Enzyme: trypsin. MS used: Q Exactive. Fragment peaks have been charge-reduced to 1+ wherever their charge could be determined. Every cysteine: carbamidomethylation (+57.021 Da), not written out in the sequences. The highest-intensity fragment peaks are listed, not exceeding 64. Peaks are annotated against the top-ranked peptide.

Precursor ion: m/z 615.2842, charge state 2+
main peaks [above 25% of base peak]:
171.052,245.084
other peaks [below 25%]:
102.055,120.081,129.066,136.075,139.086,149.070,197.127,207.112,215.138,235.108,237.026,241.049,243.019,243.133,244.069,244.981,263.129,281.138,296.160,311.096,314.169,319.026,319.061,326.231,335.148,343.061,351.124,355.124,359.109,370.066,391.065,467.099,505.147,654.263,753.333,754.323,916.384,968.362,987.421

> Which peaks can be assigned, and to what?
[(335.148, "y2 +CR"), (654.263, "y5 +GFD"), (753.333, "y6 +V"), (916.384, "y7 +Y"), (987.421, "y8 +A"), (243.133, "b2 +EI"), (314.169, "b3 +A"), (296.160, "b3-H2O"), (102.055, "a1"), (215.138, "a2"), (120.081, "imm. F"), (136.075, "imm. Y")]

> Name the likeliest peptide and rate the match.
EIAYVGFDCR [near certain, 99%]

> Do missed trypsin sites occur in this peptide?
The peptide contains none.

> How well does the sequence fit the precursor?
That is an error of -0.7 ppm, since the calculated m/z is 615.2846.

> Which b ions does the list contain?
b2 and b3.

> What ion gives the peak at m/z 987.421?
Assignment for m/z 987.421: y8, i.e. the last 8 residues (AYVGFDCR), charge 1+.